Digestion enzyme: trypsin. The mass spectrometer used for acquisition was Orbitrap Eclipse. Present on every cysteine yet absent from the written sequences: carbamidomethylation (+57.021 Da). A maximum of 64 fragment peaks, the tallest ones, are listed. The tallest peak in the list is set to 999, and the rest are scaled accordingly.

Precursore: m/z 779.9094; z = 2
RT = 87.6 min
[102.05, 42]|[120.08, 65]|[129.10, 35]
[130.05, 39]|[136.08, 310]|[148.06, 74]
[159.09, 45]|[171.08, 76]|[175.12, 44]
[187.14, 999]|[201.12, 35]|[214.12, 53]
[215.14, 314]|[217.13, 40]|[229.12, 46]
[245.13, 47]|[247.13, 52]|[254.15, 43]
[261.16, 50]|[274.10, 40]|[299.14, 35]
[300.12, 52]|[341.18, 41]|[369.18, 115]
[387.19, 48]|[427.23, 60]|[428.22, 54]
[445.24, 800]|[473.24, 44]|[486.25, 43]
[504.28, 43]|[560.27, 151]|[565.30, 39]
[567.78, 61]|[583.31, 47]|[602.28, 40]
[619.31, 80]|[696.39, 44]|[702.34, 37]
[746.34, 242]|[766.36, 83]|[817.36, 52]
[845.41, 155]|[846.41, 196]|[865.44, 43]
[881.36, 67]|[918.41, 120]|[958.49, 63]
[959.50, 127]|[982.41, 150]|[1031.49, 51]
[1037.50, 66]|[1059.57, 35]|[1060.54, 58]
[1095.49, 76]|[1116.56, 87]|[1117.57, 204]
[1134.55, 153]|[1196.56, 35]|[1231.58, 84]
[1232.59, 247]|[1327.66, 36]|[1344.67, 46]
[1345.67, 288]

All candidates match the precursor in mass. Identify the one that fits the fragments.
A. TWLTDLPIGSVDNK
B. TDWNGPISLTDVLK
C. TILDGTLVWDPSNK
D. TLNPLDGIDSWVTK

C; TILDGTLVWDPSNK. Count the b and y ions that match: 2 for A, 0 for B, 10 for C and 2 for D.

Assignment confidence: near certain, 99%
Peak annotations:
- y1-H2O, 129.10
- immonium W, 159.09
- a2, 187.14
- int. LD-CO, 201.12
- b2, 215.14
- int. LD, 229.12
- y2, 261.16
- int. DGT, 274.10
- int. PSN, 299.14
- int. DPS, 300.12
- int. LDGT, 387.19
- y4-H2O, 427.23
- y4-NH3, 428.22
- y4, 445.24
- y5, 560.27
- b6-H2O, 583.31
- b7-H2O, 696.39
- y6, 746.34
- y7, 845.41
- y8, 958.49
- y10, 1116.56
- y11, 1231.58
- y12-NH3, 1327.66
- y12, 1344.67
Another precursor seems to contribute: STEPFLDEYYLTDM(ox)DETVR [z=3] - y1 175.12, y4 504.28, y7 881.36, y8 982.41, y9 1095.49